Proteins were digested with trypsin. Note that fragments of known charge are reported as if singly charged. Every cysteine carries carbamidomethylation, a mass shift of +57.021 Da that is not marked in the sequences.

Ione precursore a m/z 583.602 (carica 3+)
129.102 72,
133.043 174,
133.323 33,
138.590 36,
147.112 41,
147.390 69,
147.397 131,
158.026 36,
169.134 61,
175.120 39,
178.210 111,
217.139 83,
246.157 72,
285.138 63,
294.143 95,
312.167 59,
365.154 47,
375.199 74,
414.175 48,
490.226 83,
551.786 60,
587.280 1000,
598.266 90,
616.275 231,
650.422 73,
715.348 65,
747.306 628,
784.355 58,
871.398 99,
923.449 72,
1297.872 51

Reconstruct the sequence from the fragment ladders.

In neutral form, the 3+ precursor at m/z 583.602 has a mass of 1747.784 Da.

y ladder (C-terminus first), start = water + proton (19.018):
y1 175.120: +156.102 = R
y2 246.157: +71.037 = A
y3 375.199: +129.042 = E
y4 490.226: +115.027 = D
y5 587.280: +97.054 = P
y6 747.306: +160.026 = C(+57.02)
Spacing between the final y ion and MH+: 1001.49 = residues left unassigned

Reading from the N-terminal end, the b series starts at a proton (1.007):
b2 285.138: +284.131 = tentatively F + H, order unknown
b3 414.175: +129.037 = E
b5 616.275: +202.100 = a mass that would fit T + T
b6 715.348: +99.073 = V

Across the two ladders, b 715.348 to the complement of y 747.306: 287.14 = tentatively M + R, or T + W, order unknown

The steps fix [284.131]E[202.100]V[287.14]CPDEAR, where a mass stands for residues that they leave open.

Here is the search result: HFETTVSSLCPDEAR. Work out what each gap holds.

284.131 Da is HF, whose residues add up to 284.127.
202.100 Da is TT, whose residues add up to 202.095.
287.14 Da is SSL, whose residues add up to 287.148.
Its calculated mass is 1747.784 Da, and the precursor gives 1747.784.

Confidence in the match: confident
Fragment matches: 175.12 (y1); 246.16 (y2); 375.20 (y3); 490.23 (y4); 587.28 (y5); 294.14 (y5^2); 747.31 (y6); 285.14 (b2); 414.18 (b3); 616.28 (b5); 715.35 (b6); 365.15 (y6-18^2); 598.27 (b5-18); 784.36 (b7-18); 871.40 (b8-18); 133.04 (Imm-C(cam))